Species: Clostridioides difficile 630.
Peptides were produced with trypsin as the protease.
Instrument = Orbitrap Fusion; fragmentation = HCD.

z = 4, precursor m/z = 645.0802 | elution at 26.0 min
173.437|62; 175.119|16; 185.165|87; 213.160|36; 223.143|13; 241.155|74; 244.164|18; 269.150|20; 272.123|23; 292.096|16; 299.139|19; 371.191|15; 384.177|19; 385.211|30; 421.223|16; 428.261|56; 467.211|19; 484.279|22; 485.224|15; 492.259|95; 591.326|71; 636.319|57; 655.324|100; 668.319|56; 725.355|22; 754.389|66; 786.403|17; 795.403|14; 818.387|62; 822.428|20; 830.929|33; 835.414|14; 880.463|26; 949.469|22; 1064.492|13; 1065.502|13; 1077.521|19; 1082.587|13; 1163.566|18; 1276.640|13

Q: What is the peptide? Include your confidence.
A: IVGDVLGKYHPHGDTAVYYAM(+15.99)VR
Conf.: almost certain, 99%
Could also be: none

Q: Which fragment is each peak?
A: 175.12 = y1 | 421.22 = y3 | 492.26 = y4 | 655.32 = y5 | 818.39 = y6 | 213.16 = b2 | 385.21 = b4 | 484.28 = b5 | 1082.59 = b10 | 795.40 = b15++ | 830.93 = b16++ | 880.46 = b17++ | 428.26 = y4-CH4SO | 591.33 = y5-CH4SO | 754.39 = y6-CH4SO | 786.40 = b15-H2O++ | 822.43 = b16-NH3++ | 185.17 = a2 | 272.12 = int(VGD) | 371.19 = int(VGDV)

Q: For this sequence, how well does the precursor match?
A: Computed m/z 645.0784, giving +2.8 ppm error.